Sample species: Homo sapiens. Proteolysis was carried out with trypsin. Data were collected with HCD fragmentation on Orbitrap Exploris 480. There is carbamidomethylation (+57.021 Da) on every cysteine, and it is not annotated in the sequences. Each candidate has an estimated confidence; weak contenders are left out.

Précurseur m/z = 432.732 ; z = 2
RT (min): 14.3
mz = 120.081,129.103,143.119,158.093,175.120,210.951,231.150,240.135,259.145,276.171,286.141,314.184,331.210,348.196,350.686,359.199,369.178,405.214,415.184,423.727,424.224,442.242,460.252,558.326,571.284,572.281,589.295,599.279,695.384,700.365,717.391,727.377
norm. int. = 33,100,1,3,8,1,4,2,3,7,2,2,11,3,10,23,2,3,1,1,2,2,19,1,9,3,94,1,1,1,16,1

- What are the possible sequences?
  {"FKEEGVR": "99%"}

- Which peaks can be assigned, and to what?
  imm. F 120.081, y1-NH3 158.093, y1 175.120, b2-NH3 259.145, b2 276.171, int(EGV) 286.141, y3-NH3 314.184, y3 331.210, y6-NH3++ 350.686, y6++ 359.199, b3 405.214, int(EEGV) 415.184, p-H2O++ 423.727, p-NH3++ 424.224, y4-H2O 442.242, y4 460.252, y5-H2O 571.284, y5 589.295, y6-NH3 700.365, y6 717.391

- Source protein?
  Isoleucine--tRNA ligase, cytoplasmic (IARS1, P41252), residues 640 to 646.